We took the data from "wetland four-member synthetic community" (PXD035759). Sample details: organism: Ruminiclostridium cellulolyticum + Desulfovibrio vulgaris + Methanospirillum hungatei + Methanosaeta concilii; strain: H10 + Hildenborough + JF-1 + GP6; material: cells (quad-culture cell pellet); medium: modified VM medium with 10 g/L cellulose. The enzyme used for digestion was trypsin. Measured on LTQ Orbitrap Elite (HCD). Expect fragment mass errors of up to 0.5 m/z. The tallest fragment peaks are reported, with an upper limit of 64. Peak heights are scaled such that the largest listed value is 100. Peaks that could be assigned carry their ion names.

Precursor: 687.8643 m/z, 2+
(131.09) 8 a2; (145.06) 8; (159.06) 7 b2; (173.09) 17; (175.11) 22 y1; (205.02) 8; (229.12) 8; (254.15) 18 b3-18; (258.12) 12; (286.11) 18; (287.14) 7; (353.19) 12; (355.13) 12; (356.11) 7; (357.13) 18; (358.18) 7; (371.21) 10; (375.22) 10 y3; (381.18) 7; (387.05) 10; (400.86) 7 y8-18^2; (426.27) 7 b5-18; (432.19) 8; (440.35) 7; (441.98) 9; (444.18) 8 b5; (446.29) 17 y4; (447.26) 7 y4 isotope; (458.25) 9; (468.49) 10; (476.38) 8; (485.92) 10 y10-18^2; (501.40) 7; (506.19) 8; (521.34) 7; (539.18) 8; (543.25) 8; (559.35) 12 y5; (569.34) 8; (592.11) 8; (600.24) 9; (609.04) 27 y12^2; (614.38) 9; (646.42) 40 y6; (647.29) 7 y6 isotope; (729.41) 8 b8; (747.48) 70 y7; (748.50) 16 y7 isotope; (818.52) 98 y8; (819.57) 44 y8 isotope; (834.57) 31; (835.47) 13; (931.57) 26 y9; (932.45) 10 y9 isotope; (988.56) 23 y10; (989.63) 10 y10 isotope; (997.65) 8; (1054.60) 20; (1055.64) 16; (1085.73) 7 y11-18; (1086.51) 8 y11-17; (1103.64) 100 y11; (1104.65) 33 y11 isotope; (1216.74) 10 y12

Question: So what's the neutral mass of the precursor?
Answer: Evaluating 2 × (m/z − 1.00728) gives 1373.714 Da.

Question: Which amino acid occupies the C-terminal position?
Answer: R, that is, arginine.

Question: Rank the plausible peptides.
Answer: ASLDGLATSLAAER
Certainty: 0.99

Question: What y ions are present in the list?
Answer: y1, y3, y4, y5, y6, y7, y8, y9, y10, y11 and y12.

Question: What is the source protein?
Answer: Transcriptional regulator, GntR family (Ccel_0023, B8I3T4, Ruminiclostridium cellulolyticum), residues 94 to 107.

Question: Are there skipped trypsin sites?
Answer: Missed cleavages: none.

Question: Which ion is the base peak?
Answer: Peak at m/z 1103.64, assigned y11: the last 11 residues (DGLATSLAAER), charge 1+.